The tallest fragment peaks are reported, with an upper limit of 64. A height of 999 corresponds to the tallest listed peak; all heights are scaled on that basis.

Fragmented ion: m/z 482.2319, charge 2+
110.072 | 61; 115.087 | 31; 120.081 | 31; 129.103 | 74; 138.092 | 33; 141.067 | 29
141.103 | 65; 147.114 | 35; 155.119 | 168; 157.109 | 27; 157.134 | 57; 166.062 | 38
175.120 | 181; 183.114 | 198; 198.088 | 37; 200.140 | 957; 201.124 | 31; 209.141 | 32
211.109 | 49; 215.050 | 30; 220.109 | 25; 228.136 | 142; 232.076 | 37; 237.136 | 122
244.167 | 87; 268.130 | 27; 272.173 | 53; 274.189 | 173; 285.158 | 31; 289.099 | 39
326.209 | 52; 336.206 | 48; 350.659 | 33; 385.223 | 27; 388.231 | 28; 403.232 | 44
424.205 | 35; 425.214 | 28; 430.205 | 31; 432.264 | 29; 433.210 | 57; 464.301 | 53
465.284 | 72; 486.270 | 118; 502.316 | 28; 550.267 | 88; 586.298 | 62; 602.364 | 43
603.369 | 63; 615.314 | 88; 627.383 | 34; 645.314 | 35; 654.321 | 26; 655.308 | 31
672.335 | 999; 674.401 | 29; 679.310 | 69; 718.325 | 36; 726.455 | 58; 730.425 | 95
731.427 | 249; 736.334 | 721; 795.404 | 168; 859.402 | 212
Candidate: NLGEM[Oxidation]EVR, very high
Mods: oxidation on M5 | Chemical formula: C38H66N12O15S | Matched intensity: 57% | From protein: 26S proteasome non-ATPase regulatory subunit 6 (Rpn7, Q9V3G7) | Residues: 94-101
Annotated peaks:
  157.109 y_1-H2O
  175.120 y_1
  200.140 a_2
  211.109 b_2-NH3
  228.136 b_2
  268.130 b_3-NH3
  274.189 y_2
  285.158 b_3
  385.223 y_3-H2O
  403.232 y_3
  425.214 y_7(2+)
  486.270 y_4-CH4SO
  550.267 y_4
  615.314 y_5-CH4SO
  672.335 y_6-CH4SO
  679.310 y_5
  718.325 y_6-H2O
  736.334 y_6

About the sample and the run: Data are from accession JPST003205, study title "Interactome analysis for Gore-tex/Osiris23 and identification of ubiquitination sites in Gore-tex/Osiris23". Material from Drosophila melanogaster was analysed. Sample details: strain: Schneider 2 (S2) cells; material: cultured cells; medium: Sf-900II serum-free medium. Cleavage enzyme: trypsin.